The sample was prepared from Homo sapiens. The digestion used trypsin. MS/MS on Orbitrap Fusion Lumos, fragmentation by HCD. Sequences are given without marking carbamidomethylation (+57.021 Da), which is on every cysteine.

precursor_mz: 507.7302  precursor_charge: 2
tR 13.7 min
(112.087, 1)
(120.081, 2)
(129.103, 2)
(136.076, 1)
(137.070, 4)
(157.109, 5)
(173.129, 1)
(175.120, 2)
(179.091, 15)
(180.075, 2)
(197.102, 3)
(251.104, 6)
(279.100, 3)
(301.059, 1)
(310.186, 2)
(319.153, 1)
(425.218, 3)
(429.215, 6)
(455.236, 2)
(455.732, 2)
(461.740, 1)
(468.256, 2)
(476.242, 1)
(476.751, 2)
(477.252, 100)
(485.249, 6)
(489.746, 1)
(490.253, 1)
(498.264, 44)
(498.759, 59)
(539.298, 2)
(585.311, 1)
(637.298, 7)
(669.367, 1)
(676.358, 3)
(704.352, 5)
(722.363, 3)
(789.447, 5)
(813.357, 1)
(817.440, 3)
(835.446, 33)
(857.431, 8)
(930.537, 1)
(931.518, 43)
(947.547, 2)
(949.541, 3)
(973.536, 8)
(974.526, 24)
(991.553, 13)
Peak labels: 175.120 [y1 +R], 425.218 [y3 +SY], 637.298 [y5 +PD], 319.153 [y5^2+], 279.100 [b2 +DY], 157.109 [y1-18], 251.104 [a2], 112.087 [imm R-17], 136.076 [imm Y]
Best candidate: DYVPDSYR
Confidence: fairly high, 90%
Molecular formula: C45H63N11O16 | Matched intensity: 7% | Backbone bonds with an ion: 4 of 7 | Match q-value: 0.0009 | Protein: Protein PRRC2B (PRRC2B, Q5JSZ5) | Location: 1254-1261 | Species: Homo sapiens | Precursor neutral mass: 1013.446 Da | Order not shown by the fragments: D1-Y2, P4-D5, S6-Y7